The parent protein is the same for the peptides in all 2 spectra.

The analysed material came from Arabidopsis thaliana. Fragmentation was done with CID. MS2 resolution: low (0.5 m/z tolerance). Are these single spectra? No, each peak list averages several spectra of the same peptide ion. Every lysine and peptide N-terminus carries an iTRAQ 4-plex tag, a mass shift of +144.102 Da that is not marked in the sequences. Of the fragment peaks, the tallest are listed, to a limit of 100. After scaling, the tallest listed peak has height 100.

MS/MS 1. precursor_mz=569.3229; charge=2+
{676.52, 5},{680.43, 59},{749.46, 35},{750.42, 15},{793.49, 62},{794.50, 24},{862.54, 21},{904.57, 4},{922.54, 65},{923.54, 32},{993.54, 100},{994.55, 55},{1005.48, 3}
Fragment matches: {"680.43": "y5", "749.46": "b5", "750.42": "b5 M+1", "793.49": "y6", "794.50": "y6 M+1", "862.54": "b6", "904.57": "y7-H2O", "922.54": "y7", "923.54": "y7 M+1"}
Match: AEIQYITR [0.99]

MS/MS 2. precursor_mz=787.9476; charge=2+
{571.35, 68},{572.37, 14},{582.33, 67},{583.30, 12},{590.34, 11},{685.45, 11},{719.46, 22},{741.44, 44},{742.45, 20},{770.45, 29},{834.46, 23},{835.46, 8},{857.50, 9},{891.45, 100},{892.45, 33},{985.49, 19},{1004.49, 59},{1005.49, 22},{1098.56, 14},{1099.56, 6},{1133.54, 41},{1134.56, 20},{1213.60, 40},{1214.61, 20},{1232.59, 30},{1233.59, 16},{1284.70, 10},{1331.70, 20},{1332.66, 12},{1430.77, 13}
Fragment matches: {"571.35": "b4", "590.34": "y4", "719.46": "y5", "741.44": "b6", "742.45": "b6 M+1", "834.46": "y6", "835.46": "y6 M+1", "891.45": "y7", "892.45": "y7 M+1", "985.49": "b8", "1004.49": "y8", "1005.49": "y8 M+1", "1098.56": "b9", "1099.56": "b9 M+1", "1133.54": "y9", "1134.56": "y9 M+1", "1213.60": "b10", "1232.59": "y10", "1233.59": "y10 M+1", "1284.70": "b11", "1331.70": "y11", "1332.66": "y11 M+1"}
Match: VVVELGDEIDAK [0.99]

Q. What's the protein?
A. Trigger factor-like protein TIG, Chloroplastic (TIG, Q8S9L5).

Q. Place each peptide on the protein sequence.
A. VVVELGDEIDAK (232-243), AEIQYITR (540-547).

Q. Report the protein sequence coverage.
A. 20 of 547 residues; coverage 4%.